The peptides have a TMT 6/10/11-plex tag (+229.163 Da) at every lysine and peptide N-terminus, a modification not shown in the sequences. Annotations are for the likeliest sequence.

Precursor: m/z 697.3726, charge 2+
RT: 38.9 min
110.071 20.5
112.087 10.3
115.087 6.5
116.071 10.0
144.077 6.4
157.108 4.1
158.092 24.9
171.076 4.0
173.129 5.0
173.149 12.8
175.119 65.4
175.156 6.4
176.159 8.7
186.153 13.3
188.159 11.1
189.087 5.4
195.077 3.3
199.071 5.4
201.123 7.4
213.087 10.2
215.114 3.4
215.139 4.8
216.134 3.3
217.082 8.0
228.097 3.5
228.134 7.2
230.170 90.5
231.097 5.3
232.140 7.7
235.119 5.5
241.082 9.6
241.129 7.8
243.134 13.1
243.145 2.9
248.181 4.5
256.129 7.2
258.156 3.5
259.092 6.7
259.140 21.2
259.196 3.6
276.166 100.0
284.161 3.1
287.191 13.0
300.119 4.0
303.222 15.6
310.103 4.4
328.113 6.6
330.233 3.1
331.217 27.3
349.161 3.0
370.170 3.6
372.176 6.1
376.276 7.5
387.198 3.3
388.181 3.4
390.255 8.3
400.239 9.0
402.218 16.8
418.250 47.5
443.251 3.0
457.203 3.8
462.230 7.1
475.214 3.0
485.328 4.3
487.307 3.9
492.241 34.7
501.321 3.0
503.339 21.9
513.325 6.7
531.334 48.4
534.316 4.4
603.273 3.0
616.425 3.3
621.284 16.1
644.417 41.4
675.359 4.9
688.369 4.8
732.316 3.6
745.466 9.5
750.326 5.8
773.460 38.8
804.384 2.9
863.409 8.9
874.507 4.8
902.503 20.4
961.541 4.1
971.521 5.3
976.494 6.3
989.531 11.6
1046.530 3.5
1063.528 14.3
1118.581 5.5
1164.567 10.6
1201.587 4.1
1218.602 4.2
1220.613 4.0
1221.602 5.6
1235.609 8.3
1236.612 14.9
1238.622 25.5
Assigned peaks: 175.119 (y1 +R); 276.166 (y2 +T); 492.241 (y4 +SE); 621.284 (y5 +E); 750.326 (y6 +E); 863.409 (y7 +L); 976.494 (y8 +I); 1063.528 (y9 +S); 331.217 (b1 +T); 418.250 (b2 +S); 531.334 (b3 +I); 644.417 (b4 +L); 773.460 (b5 +E); 902.503 (b6 +E); 989.531 (b7 +S); 1118.581 (b8 +E); 157.108 (y1-H2O); 158.092 (y1-NH3); 258.156 (y2-H2O); 259.140 (y2-NH3); 387.198 (y3-H2O); 388.181 (y3-NH3); 475.214 (y4-NH3); 603.273 (y5-H2O); 732.316 (y6-H2O); 400.239 (b2-H2O); 513.325 (b3-H2O); 971.521 (b7-H2O); 303.222 (a1); 390.255 (a2); 503.339 (a3); 616.425 (a4); 745.466 (a5); 874.507 (a6); 961.541 (a7); 688.369 (prec-H2O 2+); 173.129 (int SI-CO); 189.087 (int ES-CO); 199.071 (int ES-H2O); 201.123 (int SI); 213.087 (int ET-H2O); 215.139 (int LE-CO); 217.082 (int ES); 231.097 (int ET); 241.082 (int EE-H2O); 243.134 (int LE); 259.092 (int EE); 372.176 (int LEE); 443.251 (int SILE); 112.087 (R-NH3 immonium); 230.170 (intact tag)
Match: TSILEESETR 0.99
Chemical formula: C55[13C]4H101N14[15N]O23; Monoisotopic mass: 1392.7299 Da; Intensity explained: 71%; Backbone bonds with an ion: 9 of 9; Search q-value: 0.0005; From protein: Uncharacterized protein (KIW84_010468, A0A9D5BE63); Residues the ladder does not order: none

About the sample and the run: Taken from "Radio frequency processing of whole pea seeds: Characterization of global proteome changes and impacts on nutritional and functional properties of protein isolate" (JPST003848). Source organism: Lathyrus oleraceus subsp. oleraceus. Experimental condition: material: seed protein isolate. Digestion enzyme: trypsin. For these measurements the instrument was Q Exactive and fragmentation was done by HCD.